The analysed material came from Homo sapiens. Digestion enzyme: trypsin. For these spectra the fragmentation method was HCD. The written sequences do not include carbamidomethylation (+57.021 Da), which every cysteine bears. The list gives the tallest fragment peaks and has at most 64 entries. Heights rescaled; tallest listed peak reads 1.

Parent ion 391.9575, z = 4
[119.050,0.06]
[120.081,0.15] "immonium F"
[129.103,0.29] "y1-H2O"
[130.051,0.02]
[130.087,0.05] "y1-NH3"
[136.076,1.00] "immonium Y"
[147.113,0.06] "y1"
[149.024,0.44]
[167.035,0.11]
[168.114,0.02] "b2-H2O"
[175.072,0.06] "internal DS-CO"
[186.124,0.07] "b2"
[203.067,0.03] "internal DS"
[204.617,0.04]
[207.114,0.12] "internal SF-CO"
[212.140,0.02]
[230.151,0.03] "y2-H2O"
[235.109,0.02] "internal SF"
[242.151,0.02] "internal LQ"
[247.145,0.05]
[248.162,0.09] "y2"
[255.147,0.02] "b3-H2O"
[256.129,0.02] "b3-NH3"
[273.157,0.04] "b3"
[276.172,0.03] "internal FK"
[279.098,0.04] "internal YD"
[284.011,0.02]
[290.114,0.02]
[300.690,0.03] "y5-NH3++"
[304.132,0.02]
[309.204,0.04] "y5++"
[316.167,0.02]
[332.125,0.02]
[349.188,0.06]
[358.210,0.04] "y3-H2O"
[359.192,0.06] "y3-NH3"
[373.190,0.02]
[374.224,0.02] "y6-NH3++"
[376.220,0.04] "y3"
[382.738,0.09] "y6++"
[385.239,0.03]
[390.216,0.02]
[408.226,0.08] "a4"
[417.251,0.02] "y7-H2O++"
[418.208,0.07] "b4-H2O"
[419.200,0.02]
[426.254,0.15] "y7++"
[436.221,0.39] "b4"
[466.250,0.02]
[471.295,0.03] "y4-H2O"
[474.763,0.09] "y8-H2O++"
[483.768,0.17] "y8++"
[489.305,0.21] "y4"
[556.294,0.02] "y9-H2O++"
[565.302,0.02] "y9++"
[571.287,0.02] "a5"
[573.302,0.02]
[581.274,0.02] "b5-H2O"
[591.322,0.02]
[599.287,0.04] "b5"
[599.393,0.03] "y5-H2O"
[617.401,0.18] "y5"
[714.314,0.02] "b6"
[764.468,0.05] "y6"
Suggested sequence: KGSYYDSFKLQTK, 0.99
Formula: C72H109N17O22; Matched intensity: 80%; Protein: Beta-galactoside alpha-2,6-sialyltransferase 1 (ST6GAL1, P15907); Protein positions: 31-43